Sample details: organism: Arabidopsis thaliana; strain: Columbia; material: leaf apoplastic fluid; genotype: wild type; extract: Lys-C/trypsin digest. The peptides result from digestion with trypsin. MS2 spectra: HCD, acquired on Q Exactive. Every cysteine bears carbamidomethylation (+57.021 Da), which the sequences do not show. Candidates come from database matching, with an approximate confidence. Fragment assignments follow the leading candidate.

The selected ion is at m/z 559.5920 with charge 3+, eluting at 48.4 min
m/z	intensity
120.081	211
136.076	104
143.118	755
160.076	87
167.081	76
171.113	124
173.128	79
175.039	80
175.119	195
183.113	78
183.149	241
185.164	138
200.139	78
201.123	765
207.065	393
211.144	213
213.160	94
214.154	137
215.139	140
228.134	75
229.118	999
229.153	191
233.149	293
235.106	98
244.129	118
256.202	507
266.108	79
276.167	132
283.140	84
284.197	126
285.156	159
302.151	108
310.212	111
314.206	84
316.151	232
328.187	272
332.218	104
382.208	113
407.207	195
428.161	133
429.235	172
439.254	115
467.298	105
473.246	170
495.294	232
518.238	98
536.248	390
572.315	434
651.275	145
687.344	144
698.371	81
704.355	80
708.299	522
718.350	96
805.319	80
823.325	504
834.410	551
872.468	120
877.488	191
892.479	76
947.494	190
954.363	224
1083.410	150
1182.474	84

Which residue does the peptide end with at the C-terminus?
Arginine (R).

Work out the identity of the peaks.
175.119: y1 +R, 276.167: y2 +T, 407.207: y3 +M, 536.248: y4 +E, 651.275: y5 +D, 708.299: y6 +G, 823.325: y7 +D, 954.363: y8 +M, 1083.410: y9 +E, 1182.474: y10 +V, 171.113: b2 +VA, 285.156: b3 +N, 382.208: b4 +P, 495.294: b5 +I, 518.238: y4-H2O, 805.319: y7-H2O, 143.118: a2, 467.298: a5, 283.140: int ANP, 310.212: int PIV, 439.254: int PIVE, 473.246: int IVEM

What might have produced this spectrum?
VANPIVEMDGDEMTR (0.99)

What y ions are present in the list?
y1, y2, y3, y4, y5, y6, y7, y8, y9 and y10.

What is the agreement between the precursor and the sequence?
The theoretical value, m/z 559.5921, yields a relative error of -0.2 ppm.

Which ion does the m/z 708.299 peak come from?
m/z 708.299 is labelled y6, which refers to the last 6 residues (GDEMTR), charge 1+.

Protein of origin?
Cytosolic isocitrate dehydrogenase [NADP] (CICDH, Q9SRZ6, Arabidopsis thaliana), residues 8 to 22; it is shared, with other genes numbering 1.